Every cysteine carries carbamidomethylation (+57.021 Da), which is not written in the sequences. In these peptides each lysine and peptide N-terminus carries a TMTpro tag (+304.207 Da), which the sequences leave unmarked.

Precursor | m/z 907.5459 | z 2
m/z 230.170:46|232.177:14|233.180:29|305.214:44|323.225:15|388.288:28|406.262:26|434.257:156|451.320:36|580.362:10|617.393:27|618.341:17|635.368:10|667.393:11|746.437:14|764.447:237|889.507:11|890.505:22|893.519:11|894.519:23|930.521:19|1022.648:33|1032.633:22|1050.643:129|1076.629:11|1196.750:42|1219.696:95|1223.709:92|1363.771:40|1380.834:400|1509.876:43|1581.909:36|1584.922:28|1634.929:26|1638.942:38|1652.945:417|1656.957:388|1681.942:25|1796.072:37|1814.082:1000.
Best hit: EPSKPSEK
Est. probability: 99%
PTMs: only the fixed ones
Monoisotopic mass: 1813.0767 Da
Mass error: +0.3 ppm
Explained intensity: 61%
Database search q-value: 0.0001
Protein: Neurofilament heavy polypeptide (Nefh, P16884)
Location: 981-988
Measured neutral mass: 1813.077 Da
Order not fixed by the main ion series: P2-S3
Peaks accounted for: 305.21 is whole tag | 406.26 is a1+ | 434.26 is b1+ | 451.32 is y1+ | 580.36 is y2+ | 617.39 is internal PSK | 618.34 is b3+ | 667.39 is y3+ | 746.44 is y4-H2O+ | 764.45 is y4+ | 930.52 is internal PSKPSE | 1022.65 is a4+ | 1032.63 is b4-H2O+ | 1050.64 is b4+ | 1196.75 is y5+ | 1363.77 is b7+ | 1380.83 is y7+ | 1814.08 is precursor+

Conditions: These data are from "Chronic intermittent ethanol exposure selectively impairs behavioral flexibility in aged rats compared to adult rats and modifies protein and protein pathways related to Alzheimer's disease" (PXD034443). In terms of species, the sample is from Rattus norvegicus. The sample: material: hippocampus; time: aged (70 weeks old at start); tmt mix: ethanol gavage and water gavage rats; fraction: 3. The peptides come from proteins digested with trypsin. MS used: Q Exactive HF.